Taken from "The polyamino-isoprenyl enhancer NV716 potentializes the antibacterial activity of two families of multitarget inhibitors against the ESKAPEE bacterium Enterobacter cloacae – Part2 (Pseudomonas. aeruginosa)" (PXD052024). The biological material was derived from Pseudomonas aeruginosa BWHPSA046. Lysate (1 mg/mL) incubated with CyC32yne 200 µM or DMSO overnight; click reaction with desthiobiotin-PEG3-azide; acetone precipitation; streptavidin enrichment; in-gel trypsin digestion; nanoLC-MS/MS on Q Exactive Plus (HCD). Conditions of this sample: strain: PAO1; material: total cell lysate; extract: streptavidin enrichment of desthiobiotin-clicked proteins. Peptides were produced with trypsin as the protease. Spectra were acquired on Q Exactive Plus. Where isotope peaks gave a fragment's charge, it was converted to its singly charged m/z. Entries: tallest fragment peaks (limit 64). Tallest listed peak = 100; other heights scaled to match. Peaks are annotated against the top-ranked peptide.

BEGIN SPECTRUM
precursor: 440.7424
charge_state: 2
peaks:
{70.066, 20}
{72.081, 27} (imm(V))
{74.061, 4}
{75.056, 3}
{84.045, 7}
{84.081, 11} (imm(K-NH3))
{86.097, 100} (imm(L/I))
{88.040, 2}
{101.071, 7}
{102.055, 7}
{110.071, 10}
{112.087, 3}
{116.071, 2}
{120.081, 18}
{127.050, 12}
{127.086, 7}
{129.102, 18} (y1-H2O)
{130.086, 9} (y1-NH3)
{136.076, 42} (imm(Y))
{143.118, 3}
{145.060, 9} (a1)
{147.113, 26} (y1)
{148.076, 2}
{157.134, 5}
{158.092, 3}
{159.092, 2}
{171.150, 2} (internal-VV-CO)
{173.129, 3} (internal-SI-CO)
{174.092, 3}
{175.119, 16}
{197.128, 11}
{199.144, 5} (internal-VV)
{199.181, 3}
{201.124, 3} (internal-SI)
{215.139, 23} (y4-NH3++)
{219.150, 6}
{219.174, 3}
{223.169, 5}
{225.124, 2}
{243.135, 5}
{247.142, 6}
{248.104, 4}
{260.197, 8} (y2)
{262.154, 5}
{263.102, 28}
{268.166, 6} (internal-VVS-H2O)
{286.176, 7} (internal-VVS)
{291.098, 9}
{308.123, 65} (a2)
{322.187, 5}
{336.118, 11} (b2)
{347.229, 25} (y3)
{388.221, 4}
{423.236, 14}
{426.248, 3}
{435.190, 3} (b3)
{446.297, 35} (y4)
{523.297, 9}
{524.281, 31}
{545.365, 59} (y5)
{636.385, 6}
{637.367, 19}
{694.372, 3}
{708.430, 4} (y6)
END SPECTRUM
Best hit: D(+57.02)YVVSIK (65%); (+57.02)-DYVVSIK (25%)
The fragments leave the site open.
From protein: Isocitrate dehydrogenase [NADP] (icd, Q02NB5)
Protein positions: 96-102
Species: Pseudomonas aeruginosa
Precursor neutral mass: 879.470 Da